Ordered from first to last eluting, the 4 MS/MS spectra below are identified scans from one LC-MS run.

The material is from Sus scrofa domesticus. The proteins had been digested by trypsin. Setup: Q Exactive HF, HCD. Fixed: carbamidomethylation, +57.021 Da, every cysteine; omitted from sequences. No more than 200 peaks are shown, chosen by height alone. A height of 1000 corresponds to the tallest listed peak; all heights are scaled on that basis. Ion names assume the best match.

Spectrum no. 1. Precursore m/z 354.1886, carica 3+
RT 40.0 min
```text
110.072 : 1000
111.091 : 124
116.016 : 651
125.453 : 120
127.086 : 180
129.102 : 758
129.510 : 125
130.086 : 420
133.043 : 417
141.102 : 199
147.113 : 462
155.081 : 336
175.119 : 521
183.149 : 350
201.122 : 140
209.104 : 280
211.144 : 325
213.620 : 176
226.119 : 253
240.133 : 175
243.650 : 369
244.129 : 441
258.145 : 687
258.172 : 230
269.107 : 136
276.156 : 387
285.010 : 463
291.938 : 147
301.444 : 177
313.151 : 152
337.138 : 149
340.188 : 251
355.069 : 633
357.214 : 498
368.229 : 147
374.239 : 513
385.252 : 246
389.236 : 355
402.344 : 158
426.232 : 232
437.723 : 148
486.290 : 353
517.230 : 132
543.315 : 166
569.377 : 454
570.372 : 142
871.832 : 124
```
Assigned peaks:
147.113 y1
276.156 y2
389.236 y3
486.290 y4
243.650 y4 2+
543.315 y5
244.129 b2
357.214 b3
129.102 y1-H2O
130.086 y1-NH3
258.145 y2-H2O
226.119 b2-H2O
340.188 b3-NH3
133.043 C(cam) immonium
Sequence: KDLCGPLEK at M+1
Posterior probability: 99%
Intensity explained: 39%

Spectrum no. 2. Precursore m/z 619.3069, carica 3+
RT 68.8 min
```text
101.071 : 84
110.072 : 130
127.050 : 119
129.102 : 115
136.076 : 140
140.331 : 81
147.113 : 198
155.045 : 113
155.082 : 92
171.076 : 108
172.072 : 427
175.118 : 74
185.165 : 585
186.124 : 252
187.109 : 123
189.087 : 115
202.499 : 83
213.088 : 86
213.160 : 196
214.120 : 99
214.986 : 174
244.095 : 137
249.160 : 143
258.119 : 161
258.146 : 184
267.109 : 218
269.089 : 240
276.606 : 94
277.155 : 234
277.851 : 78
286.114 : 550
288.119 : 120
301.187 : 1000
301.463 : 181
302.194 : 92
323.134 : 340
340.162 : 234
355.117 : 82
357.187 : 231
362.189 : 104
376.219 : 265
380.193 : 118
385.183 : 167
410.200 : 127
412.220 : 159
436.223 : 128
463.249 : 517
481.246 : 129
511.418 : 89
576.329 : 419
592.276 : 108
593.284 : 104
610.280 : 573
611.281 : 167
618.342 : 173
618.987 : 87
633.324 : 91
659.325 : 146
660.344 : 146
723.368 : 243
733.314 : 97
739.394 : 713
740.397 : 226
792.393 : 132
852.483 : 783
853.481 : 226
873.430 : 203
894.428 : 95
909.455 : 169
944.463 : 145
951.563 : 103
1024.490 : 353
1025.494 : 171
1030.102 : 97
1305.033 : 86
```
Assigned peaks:
147.113 y1
301.187 y3
873.430 y8
944.463 y9
267.109 b2
380.193 b3
481.246 b4
610.280 b5
723.368 b6
362.189 b6 2+
129.102 y1-H2O
186.124 y2-H2O
187.109 y2-NH3
412.220 y4-NH3
592.276 b5-H2O
792.393 b7-H2O
288.119 internal TAD
101.071 Q immonium
110.072 H immonium
593.284 b5-H2O isotope
611.281 b5 isotope
Sequence: HELTEISTADVETQPGK at M+1
Posterior probability: 99%
Intensity explained: 29%; Source protein: PDZ domain-containing protein (A0A8D1PL61)

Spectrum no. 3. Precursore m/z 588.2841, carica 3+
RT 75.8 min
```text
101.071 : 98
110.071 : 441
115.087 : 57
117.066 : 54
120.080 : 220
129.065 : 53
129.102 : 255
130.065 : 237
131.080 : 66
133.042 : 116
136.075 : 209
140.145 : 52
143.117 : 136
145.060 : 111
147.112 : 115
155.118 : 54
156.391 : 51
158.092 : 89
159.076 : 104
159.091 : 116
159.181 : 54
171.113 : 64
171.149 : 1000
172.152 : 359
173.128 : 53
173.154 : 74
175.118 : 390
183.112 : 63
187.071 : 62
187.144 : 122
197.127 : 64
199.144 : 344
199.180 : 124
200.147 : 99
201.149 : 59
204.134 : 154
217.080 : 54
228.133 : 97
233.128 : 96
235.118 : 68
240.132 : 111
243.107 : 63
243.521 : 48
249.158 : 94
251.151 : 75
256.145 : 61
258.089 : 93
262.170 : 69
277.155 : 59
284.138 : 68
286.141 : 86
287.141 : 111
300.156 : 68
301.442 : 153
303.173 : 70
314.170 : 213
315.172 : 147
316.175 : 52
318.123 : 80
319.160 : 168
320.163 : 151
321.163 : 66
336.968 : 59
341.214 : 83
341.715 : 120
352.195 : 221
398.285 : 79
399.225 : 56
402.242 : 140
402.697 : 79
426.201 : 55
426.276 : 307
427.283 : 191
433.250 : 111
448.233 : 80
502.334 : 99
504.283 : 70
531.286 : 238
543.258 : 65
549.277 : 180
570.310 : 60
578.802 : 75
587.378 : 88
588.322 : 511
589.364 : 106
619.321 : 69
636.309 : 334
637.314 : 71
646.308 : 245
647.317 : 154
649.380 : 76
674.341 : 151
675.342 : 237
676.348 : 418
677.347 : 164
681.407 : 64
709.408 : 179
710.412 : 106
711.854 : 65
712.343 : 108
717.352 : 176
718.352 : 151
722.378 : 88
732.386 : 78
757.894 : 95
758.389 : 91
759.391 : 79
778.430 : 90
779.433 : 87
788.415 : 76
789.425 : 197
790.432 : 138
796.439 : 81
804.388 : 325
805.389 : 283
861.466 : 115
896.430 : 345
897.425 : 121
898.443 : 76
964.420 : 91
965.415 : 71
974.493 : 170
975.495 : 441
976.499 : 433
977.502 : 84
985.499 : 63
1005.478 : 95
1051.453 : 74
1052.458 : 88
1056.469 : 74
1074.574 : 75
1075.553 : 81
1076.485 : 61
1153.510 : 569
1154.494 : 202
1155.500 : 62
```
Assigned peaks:
175.118 y1
448.233 y3
549.277 y4
636.309 y5
896.430 y7
1056.469 y8
1153.510 y9
145.060 b2
158.092 y1-NH3
318.123 y2-NH3
240.132 b3-H2O
117.066 a2
352.195 internal TLH
110.071 H immonium
133.042 C(cam) immonium
136.075 Y immonium
637.314 y5 isotope
897.425 y7 isotope
Sequence: GSLTLHPCPYSTLCR at M+1
Posterior probability: 99%
Intensity explained: 19%

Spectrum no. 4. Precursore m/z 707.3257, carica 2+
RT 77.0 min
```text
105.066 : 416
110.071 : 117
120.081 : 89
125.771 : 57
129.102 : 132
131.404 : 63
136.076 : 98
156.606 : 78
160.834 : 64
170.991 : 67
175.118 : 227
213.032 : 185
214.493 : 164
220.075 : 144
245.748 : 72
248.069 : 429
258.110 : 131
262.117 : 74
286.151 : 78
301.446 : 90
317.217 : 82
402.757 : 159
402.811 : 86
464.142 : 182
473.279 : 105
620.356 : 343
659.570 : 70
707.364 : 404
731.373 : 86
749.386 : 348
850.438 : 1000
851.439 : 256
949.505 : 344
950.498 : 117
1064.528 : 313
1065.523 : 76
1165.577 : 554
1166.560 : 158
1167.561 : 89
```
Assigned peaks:
175.118 y1
473.279 y4
620.356 y5
749.386 y6
850.438 y7
949.505 y8
1064.528 y9
1165.577 y10
248.069 b2
464.142 b4
286.151 y2-NH3
731.373 y6-H2O
220.075 a2
120.081 F immonium
851.439 y7 isotope
1065.523 y9 isotope
Sequence: SCTDVTEFAVQR at M+1
Posterior probability: 99%
Intensity explained: 61%